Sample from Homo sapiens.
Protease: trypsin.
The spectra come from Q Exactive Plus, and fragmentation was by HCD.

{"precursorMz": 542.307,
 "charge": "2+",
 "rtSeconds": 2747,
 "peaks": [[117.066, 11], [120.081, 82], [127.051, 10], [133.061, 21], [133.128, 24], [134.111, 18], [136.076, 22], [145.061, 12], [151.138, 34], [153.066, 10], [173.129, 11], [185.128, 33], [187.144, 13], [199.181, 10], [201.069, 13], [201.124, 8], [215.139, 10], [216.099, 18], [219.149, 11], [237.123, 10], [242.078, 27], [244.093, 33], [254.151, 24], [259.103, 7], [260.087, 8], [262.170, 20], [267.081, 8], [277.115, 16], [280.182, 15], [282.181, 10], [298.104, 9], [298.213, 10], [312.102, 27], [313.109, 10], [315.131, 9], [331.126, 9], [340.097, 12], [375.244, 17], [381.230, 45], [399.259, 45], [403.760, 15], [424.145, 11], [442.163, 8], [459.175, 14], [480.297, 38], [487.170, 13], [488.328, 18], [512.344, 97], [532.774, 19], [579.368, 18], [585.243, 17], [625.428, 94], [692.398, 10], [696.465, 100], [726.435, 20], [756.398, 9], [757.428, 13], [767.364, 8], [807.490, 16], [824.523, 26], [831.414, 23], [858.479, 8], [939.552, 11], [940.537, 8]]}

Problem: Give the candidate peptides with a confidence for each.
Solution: GSDQAIITLR(+10), probability 99%

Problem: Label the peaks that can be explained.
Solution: [(117.066, "a2"), (127.051, "b2-H2O"), (145.061, "b2"), (185.128, "y1"), (242.078, "b3-H2O"), (260.087, "b3"), (298.213, "y2"), (315.131, "int DQA"), (331.126, "int SDQ"), (399.259, "y3"), (403.760, "y7-H2O 2+"), (512.344, "y4"), (625.428, "y5"), (696.465, "y6"), (807.490, "y7-NH3"), (824.523, "y7"), (939.552, "y8")]

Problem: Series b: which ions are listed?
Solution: b2 and b3.

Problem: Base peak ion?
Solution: m/z 696.465 is due to y6, that is, the last 6 residues (AIITLR), charge 1+.

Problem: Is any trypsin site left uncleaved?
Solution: None present.

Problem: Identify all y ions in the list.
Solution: y1, y2, y3, y4, y5, y6, y7 and y8.